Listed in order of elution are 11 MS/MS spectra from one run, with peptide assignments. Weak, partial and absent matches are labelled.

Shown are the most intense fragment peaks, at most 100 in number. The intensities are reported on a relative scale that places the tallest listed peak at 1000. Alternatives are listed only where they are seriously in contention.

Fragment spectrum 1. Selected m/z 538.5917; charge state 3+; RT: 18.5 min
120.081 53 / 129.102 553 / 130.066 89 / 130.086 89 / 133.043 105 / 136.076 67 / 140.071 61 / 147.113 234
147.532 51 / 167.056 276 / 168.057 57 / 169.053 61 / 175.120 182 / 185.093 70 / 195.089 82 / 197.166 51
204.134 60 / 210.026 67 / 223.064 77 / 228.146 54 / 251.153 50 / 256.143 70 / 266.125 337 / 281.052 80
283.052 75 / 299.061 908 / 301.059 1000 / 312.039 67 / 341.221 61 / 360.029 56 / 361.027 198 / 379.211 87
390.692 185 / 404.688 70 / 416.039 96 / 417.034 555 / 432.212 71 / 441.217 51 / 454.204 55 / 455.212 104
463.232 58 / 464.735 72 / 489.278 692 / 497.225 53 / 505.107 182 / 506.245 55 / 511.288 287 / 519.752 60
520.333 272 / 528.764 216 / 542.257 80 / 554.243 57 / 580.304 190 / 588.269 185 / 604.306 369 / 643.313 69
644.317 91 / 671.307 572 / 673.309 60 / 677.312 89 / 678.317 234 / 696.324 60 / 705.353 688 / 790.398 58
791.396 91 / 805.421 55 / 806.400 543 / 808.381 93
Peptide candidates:
1) RAPWC(cam)HTTN(deam)SQVR | firm, 98%
PTMs: carbamidomethylation on C5 and deamidation on N9 | Chemical formula: C67H104N24O21S | Matched intensity: 31% | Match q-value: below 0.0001 | From protein: Plasminogen (PLG, P00747) | Organism: Homo sapiens | Precursor neutral mass: 1612.753 Da | Residues the ladder does not order: R1-A2, P3-W4, S10-V12
Peak annotations:
133.043 immonium C(cam)
175.120 y_1+
228.146 b_2+
256.143 b_4++
404.688 b_6++
455.212 b_7++
463.232 y_8-H2O++
489.278 y_4+
497.225 b_8-NH3++
554.243 b_9-H2O++
604.306 y_5+
643.313 a_5+
671.307 b_5+
705.353 y_6+
806.400 y_7+
808.381 b_6+

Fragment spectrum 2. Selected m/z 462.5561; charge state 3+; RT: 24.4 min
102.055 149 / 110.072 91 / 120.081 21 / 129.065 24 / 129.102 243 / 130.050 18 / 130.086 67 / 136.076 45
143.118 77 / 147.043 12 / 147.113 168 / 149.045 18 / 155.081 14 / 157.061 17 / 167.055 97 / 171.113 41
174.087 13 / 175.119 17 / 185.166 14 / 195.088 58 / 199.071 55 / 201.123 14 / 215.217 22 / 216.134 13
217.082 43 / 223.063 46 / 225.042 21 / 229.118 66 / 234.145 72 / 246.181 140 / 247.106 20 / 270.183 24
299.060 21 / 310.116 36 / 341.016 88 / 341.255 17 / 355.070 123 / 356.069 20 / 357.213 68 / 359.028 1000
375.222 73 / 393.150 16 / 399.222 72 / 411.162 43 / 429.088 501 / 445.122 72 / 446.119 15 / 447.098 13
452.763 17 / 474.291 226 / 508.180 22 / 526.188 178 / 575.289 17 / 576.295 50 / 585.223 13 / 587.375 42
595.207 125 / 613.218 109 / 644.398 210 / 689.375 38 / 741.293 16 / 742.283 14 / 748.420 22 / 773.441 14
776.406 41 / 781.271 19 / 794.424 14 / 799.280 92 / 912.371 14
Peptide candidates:
1) HGN(deam)TDSEGIVEVK | firm, 99%
PTMs: deamidation on N3 | Chemical formula: C57H92N16O24 | Matched intensity: 44% | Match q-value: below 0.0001 | From protein: Complement factor I (CFI, P05156) | Organism: Homo sapiens | Precursor neutral mass: 1384.646 Da | Residues the ladder does not order: H1-G2
Peak annotations:
102.055 immonium E
110.072 immonium H
129.102 y_1-H2O+
130.086 y_1-NH3+
147.113 y_1+
195.088 b_2+
246.181 y_2+
270.183 internal-GIV
310.116 b_3+
357.213 y_3-H2O+
375.222 y_3+
393.150 b_4-H2O+
399.222 internal-EGIV
411.162 b_4+
474.291 y_4+
508.180 b_5-H2O+
526.188 b_5+
585.223 a_6+
587.375 y_5+
595.207 b_6-H2O+
613.218 b_6+
644.398 y_6+
773.441 y_7+
781.271 b_8-H2O+
799.280 b_8+
912.371 b_9+

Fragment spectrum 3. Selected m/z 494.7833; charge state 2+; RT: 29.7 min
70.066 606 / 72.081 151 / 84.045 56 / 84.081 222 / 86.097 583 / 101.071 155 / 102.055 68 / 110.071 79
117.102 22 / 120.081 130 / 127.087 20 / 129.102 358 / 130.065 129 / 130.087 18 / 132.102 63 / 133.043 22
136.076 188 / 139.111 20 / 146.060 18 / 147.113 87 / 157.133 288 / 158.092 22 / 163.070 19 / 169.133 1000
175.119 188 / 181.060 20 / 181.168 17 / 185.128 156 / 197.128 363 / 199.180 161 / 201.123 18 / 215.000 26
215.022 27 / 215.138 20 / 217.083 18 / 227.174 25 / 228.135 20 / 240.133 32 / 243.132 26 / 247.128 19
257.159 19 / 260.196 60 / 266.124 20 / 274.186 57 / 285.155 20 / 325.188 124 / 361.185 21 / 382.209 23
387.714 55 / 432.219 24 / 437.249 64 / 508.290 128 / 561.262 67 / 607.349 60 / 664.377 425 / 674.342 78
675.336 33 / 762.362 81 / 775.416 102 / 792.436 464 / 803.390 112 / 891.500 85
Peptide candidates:
1) PVQGVAYVR | firm, 99%
PTMs: none | Chemical formula: C45H73N13O12 | Matched intensity: 57% | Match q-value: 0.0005 | Precursor neutral mass: 987.552 Da | Residues the ladder does not order: none
Peak annotations:
70.066 immonium P
72.081 immonium V
84.045 immonium Q-NH3
101.071 immonium Q
136.076 immonium Y
158.092 y_1-NH3+
169.133 a_2+
175.119 y_1+
197.128 b_2+
228.135 internal-VQ
257.159 y_2-NH3+
274.186 y_2+
285.155 internal-VQG
325.188 b_3+
382.209 b_4+
437.249 y_3+
508.290 y_4+
607.349 y_5+
664.377 y_6+
775.416 y_7-NH3+
792.436 y_7+
891.500 y_8+

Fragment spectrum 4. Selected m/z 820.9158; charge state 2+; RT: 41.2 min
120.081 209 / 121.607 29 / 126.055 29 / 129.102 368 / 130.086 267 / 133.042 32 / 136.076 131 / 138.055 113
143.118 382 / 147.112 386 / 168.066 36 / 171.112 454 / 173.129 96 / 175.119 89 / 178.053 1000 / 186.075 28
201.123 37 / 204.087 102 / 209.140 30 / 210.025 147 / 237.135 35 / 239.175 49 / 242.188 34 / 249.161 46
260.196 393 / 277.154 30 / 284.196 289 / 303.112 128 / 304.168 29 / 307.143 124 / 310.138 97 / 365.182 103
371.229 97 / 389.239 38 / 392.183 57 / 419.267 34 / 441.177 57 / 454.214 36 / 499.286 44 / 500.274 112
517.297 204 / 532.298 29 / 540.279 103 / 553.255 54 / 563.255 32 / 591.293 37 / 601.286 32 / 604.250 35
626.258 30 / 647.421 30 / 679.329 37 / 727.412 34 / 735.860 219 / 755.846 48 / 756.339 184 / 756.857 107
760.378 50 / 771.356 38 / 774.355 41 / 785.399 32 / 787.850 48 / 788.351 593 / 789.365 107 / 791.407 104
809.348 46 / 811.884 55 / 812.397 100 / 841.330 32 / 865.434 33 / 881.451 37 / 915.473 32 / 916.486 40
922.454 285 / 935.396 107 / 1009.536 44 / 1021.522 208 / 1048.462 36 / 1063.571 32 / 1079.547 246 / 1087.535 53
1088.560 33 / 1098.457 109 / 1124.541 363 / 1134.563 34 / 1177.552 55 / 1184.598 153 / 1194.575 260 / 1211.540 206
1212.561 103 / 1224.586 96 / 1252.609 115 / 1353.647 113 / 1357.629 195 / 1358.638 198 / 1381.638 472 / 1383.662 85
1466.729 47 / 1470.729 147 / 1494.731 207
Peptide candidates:
1) AVLYN(deam)YRQN(deam)QELK | good, 85%
2) AVLYN(deam)YRQ(deam)NQELK | speculative, 10%
The site of the modification is ambiguous.
PTMs: deamidation on N5 and deamidation on N9 | Chemical formula: C73H113N19O24 | Matched intensity: 52% | From protein: Complement C3 (C3, P01024) | Organism: Homo sapiens | Precursor neutral mass: 1639.817 Da | Residues the ladder does not order: Q8-N9
Peak annotations under the best match:
129.102 y_1-H2O+
130.086 y_1-NH3+
136.076 immonium Y
143.118 a_2+
147.112 y_1+
171.112 b_2+
242.188 y_2-H2O+
249.161 internal-LY-CO
260.196 y_2+
277.154 internal-LY
284.196 b_3+
371.229 y_3-H2O+
389.239 y_3+
392.183 internal-LYN(deam)
499.286 y_4-H2O+
500.274 y_4-NH3+
517.297 y_4+
540.279 y_8++
563.255 internal-N(deam)YRQ
679.329 y_10++
735.860 y_11++
760.378 y_6+
785.399 y_12++
812.397 prec-NH3++
881.451 b_7+
916.486 y_7+
1079.547 y_8+
1124.541 b_9+
1177.552 y_9-NH3+
1194.575 y_9+
1252.609 b_10+
1353.647 a_11+
1357.629 y_10+
1358.638 y_10+ isotope
1381.638 b_11+
1466.729 a_12+
1470.729 y_11+
1494.731 b_12+

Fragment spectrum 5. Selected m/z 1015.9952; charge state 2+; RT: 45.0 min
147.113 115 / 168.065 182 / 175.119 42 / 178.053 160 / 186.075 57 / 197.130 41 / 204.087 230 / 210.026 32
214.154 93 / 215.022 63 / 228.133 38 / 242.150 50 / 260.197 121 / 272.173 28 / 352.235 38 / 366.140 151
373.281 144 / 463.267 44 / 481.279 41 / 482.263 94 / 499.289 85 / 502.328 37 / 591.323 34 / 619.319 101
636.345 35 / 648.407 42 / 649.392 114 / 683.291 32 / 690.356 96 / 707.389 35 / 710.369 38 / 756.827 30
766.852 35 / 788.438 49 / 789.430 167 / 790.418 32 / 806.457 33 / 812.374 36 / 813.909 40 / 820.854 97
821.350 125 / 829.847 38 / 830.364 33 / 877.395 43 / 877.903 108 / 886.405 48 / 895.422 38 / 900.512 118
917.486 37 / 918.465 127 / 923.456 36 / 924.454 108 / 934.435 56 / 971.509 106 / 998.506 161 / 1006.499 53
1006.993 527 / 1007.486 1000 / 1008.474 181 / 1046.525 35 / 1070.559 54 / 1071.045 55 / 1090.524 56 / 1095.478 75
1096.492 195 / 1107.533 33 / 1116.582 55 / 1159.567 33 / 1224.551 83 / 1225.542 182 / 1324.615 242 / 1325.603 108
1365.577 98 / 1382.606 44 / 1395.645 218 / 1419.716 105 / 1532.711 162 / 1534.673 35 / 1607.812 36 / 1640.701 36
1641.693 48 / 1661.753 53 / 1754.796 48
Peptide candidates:
1) QLKEHAVEGDC(cam)DFQ(deam)LLK | firm, 99%
PTMs: carbamidomethylation on C11 and deamidation on Q14 | Chemical formula: C88H139N23O30S | Matched intensity: 67% | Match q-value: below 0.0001 | From protein: Alpha-2-HS-glycoprotein (AHSG, P02765) | Organism: Homo sapiens | Precursor neutral mass: 2029.976 Da | Residues the ladder does not order: Q1-L2, G9-D10, C11-D12
Peak annotations:
147.113 y_1+
214.154 a_2+
242.150 b_2+
260.197 y_2+
352.235 b_3-H2O+
373.281 y_3+
481.279 b_4-H2O+
482.263 b_4-NH3+
499.289 b_4+
502.328 y_4+
619.319 b_5-NH3+
636.345 b_5+
649.392 y_5+
683.291 b_12-NH3++
690.356 b_6-NH3+
707.389 b_6+
756.827 b_13-NH3++
766.852 y_13++
788.438 b_7-H2O+
789.430 b_7-NH3+
806.457 b_7+
820.854 b_14-H2O++
821.350 b_14-NH3++
829.847 b_14++
877.395 b_15-H2O++
877.903 b_15-NH3++
886.405 b_15++
895.422 y_15++
917.486 b_8-H2O+
918.465 b_8-NH3+
924.454 y_7+
934.435 b_16-NH3++
1006.993 prec-H2O++
1007.486 prec-NH3++
1090.524 b_10-NH3+
1096.492 y_9+
1107.533 b_10+
1225.542 y_10+
1324.615 y_11+
1365.577 b_12-NH3+
1382.606 b_12+
1395.645 y_12+
1532.711 y_13+
1640.701 b_14-H2O+
1641.693 b_14-NH3+
1661.753 y_14+
1754.796 b_15-NH3+

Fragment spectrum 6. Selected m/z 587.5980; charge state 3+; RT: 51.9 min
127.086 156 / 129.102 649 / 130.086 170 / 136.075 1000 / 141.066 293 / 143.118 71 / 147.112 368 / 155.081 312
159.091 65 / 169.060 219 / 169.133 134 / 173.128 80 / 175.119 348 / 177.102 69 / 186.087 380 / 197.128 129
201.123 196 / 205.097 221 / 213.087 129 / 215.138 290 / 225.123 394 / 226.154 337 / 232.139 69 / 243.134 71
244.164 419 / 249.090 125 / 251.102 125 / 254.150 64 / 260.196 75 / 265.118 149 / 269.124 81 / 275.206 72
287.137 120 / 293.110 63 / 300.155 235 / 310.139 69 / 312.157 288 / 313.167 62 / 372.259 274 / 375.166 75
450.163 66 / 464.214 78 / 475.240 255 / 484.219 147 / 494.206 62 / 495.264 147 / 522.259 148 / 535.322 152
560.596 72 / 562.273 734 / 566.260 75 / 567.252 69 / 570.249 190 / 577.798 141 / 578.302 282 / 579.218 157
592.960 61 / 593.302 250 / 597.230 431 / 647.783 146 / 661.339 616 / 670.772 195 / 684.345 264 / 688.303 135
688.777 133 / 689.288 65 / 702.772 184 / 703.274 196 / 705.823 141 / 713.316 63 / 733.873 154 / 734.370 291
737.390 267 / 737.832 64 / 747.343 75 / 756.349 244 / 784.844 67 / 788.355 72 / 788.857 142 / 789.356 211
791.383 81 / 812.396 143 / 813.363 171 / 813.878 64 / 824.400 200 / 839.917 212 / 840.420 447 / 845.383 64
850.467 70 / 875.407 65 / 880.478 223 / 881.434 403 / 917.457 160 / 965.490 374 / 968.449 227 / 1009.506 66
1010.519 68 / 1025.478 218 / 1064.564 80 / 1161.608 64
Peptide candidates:
1) ANTVQEATFQM(ox)ELPK with a calcium ion in place of two protons (+37.947 Da); the site is not settled | tentative, 40%
Precursor neutral mass: 1759.772 Da
Peak annotations:
129.102 y_1-H2O+
130.086 y_1-NH3+
147.112 y_1+
169.060 b_2-NH3+
186.087 b_2+
226.154 y_2-H2O+
244.164 y_2+
269.124 b_3-H2O+
287.137 b_3+
688.303 y_11++
737.832 y_12++
788.355 y_13++
845.383 y_14++
1009.506 y_8+

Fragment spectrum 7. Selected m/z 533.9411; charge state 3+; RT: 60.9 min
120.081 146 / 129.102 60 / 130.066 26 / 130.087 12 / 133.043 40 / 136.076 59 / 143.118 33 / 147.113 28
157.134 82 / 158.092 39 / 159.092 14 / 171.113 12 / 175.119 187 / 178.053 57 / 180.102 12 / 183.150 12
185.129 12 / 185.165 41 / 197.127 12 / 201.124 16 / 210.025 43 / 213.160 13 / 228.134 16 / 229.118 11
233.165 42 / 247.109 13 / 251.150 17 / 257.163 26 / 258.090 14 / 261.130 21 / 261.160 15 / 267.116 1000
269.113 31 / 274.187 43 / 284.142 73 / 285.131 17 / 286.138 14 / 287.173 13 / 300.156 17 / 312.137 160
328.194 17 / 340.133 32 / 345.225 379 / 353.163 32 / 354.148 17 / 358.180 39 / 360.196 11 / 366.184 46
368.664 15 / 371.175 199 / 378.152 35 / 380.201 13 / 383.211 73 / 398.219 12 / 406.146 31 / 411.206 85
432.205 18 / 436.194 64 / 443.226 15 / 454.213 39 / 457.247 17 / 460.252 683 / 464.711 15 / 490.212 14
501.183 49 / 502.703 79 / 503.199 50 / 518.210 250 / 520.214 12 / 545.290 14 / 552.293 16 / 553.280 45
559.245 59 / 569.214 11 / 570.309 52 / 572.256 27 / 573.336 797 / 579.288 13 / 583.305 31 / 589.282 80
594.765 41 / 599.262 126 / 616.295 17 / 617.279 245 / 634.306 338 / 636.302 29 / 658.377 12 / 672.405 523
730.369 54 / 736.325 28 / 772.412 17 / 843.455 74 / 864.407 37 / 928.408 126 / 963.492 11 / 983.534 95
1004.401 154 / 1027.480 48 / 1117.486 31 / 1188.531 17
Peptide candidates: unidentified
Precursor neutral mass: 1598.801 Da

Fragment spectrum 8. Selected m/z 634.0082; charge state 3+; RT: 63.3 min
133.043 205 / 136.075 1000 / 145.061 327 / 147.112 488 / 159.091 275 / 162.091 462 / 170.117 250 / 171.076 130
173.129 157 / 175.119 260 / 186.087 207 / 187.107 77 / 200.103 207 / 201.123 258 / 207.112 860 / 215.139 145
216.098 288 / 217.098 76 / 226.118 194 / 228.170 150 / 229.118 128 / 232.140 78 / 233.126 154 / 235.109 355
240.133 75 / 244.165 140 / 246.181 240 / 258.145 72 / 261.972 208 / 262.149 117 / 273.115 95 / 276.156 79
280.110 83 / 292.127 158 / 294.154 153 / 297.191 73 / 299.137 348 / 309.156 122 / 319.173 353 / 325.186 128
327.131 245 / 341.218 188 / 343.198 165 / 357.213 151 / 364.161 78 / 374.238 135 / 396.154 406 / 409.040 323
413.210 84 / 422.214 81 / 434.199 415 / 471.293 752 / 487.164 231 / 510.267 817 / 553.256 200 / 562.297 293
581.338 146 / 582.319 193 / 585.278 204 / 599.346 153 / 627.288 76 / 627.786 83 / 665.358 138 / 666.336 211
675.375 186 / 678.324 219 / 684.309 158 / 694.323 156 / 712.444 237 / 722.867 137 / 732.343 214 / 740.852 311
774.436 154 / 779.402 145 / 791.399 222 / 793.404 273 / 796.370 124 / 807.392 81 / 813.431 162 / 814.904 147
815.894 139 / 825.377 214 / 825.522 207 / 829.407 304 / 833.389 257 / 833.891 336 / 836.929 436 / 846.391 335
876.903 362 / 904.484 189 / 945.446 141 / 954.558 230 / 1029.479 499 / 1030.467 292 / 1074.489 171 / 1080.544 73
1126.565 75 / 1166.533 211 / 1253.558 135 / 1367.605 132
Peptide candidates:
1) VKDLATVYVDVLKDSGR with a sodium ion in place of a proton (+21.982 Da) (unlocalised) | good, 90%
From protein: Apolipoprotein A-I (APOA1, P02647) | Organism: Homo sapiens | Precursor neutral mass: 1899.003 Da
Peak annotations:
136.075 immonium Y
175.119 y_1+
228.170 b_2+
232.140 y_2+
319.173 y_3+
325.186 b_3-H2O+
343.198 b_3+
434.199 y_4+
562.297 y_5+
675.375 y_6+
722.867 y_13++
774.436 y_7+
836.929 y_15++
1126.565 b_10+

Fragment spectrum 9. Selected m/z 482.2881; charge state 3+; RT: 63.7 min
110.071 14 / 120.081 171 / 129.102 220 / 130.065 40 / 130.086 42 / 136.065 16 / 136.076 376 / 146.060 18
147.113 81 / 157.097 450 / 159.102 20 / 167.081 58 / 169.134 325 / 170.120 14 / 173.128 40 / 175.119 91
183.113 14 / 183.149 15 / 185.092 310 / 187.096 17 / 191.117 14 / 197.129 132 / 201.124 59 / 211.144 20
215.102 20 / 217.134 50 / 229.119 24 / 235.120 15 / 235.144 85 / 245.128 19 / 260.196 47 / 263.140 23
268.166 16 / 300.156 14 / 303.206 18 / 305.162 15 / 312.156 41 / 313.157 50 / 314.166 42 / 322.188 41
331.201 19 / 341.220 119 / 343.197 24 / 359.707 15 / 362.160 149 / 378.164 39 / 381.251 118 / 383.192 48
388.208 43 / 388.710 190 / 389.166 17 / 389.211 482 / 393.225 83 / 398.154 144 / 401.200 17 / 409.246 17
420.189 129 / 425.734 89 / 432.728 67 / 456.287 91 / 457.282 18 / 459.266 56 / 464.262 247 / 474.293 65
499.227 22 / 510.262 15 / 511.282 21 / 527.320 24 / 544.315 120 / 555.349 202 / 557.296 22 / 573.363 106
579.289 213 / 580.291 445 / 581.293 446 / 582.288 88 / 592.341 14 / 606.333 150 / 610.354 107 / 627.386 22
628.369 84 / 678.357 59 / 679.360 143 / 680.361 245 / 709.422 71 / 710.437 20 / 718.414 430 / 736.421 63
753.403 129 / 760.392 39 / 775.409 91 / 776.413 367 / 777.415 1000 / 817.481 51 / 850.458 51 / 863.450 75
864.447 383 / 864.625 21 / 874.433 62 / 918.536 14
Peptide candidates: unassigned
Precursor neutral mass: 1443.842 Da

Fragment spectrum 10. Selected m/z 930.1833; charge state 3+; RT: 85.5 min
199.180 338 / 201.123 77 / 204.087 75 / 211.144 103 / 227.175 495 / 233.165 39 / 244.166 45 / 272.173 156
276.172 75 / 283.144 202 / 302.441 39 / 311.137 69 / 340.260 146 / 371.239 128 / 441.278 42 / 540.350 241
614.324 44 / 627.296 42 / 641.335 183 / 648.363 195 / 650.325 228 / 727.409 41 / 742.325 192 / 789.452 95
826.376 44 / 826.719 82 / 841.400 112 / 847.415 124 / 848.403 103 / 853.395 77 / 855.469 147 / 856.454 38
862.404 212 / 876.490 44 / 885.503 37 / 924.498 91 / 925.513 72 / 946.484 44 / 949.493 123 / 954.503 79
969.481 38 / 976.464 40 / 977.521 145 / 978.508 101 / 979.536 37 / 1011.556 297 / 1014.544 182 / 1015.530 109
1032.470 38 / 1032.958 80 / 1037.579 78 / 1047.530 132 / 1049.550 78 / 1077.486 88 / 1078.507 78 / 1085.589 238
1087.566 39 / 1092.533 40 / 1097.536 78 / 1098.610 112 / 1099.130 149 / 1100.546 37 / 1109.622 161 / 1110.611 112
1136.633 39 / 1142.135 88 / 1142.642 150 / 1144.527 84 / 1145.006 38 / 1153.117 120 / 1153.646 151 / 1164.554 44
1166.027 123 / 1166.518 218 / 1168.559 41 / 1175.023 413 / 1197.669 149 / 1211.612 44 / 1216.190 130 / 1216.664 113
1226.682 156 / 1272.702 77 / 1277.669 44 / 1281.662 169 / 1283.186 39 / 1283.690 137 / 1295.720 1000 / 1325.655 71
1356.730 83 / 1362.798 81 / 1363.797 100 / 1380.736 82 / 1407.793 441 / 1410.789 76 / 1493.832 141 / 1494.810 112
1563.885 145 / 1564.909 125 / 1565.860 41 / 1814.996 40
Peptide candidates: not identified
Precursor neutral mass: 2787.528 Da

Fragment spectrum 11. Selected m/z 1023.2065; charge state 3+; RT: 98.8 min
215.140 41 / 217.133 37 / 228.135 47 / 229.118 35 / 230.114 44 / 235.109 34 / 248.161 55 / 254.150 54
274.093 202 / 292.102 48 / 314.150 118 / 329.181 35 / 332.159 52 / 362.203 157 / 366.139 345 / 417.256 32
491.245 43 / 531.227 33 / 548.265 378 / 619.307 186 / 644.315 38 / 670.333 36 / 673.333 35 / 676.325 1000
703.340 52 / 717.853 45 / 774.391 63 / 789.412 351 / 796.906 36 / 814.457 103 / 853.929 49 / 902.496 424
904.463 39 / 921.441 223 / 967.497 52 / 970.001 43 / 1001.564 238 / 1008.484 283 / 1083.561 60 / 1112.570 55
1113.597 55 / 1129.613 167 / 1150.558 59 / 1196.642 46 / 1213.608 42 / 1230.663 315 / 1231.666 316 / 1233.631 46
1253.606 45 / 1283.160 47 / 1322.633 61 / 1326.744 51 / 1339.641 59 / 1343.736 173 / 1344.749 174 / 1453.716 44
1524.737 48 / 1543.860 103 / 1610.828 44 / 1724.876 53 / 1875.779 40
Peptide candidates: no peptide assigned
Precursor neutral mass: 3066.598 Da

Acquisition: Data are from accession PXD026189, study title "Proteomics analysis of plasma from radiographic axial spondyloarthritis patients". Sample from Homo sapiens. Plasma proteomics of biologic-naive axial spondyloarthritis patients before and during treatment with the TNF inhibitor adalimumab, sampled at baseline, day 3-5, week 2 and week 14. Patients were classified as responders or non-responders by ASAS20 at week 14 to find markers of treatment effect and response. Sample details: material: depleted plasma; treatment: adalimumab; clinical group: axial spondyloarthritis, non-responder. Digestion enzyme: trypsin. Measured on Q Exactive HF.